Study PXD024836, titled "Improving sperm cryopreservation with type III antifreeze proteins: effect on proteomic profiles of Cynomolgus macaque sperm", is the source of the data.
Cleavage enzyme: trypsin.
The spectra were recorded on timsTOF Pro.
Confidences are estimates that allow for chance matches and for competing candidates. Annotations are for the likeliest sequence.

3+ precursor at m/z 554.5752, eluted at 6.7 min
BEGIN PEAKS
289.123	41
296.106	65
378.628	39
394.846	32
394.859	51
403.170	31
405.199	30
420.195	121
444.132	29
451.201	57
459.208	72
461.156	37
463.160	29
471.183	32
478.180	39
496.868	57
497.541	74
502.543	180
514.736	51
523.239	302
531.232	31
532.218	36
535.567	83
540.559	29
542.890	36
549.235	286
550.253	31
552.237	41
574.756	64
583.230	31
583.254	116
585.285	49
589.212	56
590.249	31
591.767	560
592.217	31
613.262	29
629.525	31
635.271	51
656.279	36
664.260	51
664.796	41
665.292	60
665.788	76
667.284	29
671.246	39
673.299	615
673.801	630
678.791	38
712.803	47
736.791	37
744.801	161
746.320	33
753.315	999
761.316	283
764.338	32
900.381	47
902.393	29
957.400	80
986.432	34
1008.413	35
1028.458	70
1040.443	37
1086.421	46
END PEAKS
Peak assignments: 420.195: y3; 549.235: y4; 664.260: y5; 761.316: y6; 459.208: y7 2+; 523.239: y8 2+; 591.767: y9 2+; 673.299: y10 2+; 753.315: y11 2+; 502.543: y11 3+; 535.567: y12 3+; 451.201: b7 2+; 678.791: b11 2+; 403.170: y3-NH3; 531.232: y4-H2O; 532.218: y4-NH3; 900.381: y7-NH3; 1028.458: y8-NH3; 514.736: y8-NH3 2+; 583.254: y9-NH3 2+; 664.796: y10-NH3 2+; 744.801: y11-NH3 2+; 461.156: int C[Carbamidomethyl]YH; 585.285: int YHQR; 589.212: int C[Carbamidomethyl]YHQ; 665.292: y10-NH3 2+ M+1; 665.788: y10-NH3 2+ M+2; 673.801: y10 2+ M+1
Sequences that fit:
#1 GVC[Carbamidomethyl]YHQRPDENMR, secure
Modified residues: carbamidomethylation on C3
Calculated monoisotopic mass: 1660.7198 Da
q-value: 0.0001
Precursor neutral mass: 1660.704 Da
Stretches of unproven order: M12-R13